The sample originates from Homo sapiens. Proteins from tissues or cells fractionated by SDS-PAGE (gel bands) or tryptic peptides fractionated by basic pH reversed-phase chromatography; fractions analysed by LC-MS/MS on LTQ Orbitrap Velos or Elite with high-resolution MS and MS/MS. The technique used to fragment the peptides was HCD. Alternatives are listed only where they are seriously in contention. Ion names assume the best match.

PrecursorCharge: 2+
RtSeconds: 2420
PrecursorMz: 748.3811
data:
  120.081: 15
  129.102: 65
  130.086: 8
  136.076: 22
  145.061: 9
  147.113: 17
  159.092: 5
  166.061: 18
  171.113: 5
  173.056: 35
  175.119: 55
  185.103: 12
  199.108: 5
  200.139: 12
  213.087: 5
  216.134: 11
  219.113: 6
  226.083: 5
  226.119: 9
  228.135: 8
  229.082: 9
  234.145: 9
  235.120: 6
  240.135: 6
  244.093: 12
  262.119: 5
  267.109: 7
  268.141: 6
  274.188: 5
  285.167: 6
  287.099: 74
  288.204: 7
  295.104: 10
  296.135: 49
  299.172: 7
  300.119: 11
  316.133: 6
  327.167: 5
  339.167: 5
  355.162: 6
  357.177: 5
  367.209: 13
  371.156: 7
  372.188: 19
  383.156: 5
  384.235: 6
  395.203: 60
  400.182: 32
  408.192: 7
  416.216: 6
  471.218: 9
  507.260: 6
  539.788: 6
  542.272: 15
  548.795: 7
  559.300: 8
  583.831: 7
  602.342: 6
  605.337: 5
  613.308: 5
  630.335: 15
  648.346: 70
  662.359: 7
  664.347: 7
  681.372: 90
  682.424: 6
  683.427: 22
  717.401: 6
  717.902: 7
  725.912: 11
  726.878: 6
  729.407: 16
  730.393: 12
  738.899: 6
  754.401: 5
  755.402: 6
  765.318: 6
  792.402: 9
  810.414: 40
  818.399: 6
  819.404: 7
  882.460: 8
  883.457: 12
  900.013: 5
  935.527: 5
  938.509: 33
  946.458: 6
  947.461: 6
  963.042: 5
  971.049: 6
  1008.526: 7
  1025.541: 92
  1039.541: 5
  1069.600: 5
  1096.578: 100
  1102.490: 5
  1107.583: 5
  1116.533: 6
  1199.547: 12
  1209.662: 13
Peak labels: [(1096.578, "y9"), (1025.541, "y8"), (681.372, "y5"), (287.099, "b2"), (175.119, "y1"), (810.414, "y6"), (173.056, "b1"), (938.509, "y7"), (400.182, "b3"), (136.076, "immonium Y"), (372.188, "a3"), (120.081, "immonium F"), (1209.662, "y10"), (200.139, "int NL-CO"), (216.134, "int SK"), (145.061, "a1"), (792.402, "y6-H2O"), (471.218, "b4"), (228.135, "int NL"), (662.359, "y11^2"), (299.172, "int NLA"), (664.347, "y5-NH3"), (548.795, "y9^2"), (408.192, "int PFY"), (416.216, "int ASKE"), (539.788, "y9-H2O^2"), (507.260, "int PFYV"), (274.188, "y2"), (605.337, "y10^2"), (383.156, "b3-NH3")]
ID: (+43.01)-ENLASKEPFYVR 99%
Mods: carbamylation on the N-terminus
Calculated monoisotopic mass: 1494.7467 Da
Error: +0.6 ppm
Share of listed intensity explained: 49%
Source protein: Unconventional myosin-Ig (MYO1G, B0I1T2)
Protein positions: 589-600
Order not fixed by the main ion series: P8-Y10